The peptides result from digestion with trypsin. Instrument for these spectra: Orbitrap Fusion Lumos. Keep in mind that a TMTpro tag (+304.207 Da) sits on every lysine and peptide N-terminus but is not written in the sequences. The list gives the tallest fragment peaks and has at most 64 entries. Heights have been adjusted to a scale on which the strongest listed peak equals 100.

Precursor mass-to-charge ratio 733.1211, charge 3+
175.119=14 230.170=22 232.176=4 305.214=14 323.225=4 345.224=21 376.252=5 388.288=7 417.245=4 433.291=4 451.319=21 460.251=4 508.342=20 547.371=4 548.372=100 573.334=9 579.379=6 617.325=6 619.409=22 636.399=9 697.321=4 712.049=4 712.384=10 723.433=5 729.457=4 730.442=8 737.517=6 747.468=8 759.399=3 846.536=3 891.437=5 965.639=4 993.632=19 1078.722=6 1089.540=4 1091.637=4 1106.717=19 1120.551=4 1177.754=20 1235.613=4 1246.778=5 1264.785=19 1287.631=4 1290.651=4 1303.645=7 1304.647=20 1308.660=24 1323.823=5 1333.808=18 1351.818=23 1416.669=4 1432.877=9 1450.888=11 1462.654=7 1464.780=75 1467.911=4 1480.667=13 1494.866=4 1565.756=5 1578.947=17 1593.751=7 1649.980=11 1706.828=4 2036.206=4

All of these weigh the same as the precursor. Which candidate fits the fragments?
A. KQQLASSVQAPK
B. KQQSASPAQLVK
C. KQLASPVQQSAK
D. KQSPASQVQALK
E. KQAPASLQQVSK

Answer: A

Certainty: very strong
Assigned peaks:
305.214: intact tag
433.291: b2++
451.319: y1
548.372: y2
619.409: y3
729.457: y4-H2O
730.442: y4-NH3
737.517: b1
747.468: y4
846.536: y5
965.639: a3
993.632: b3
1078.722: a4
1091.637: y8
1106.717: b4
1177.754: b5
1246.778: b6-H2O
1264.785: b6
1323.823: a7
1333.808: b7-H2O
1351.818: b7
1432.877: b8-H2O
1450.888: b8
1578.947: b9
1649.980: b10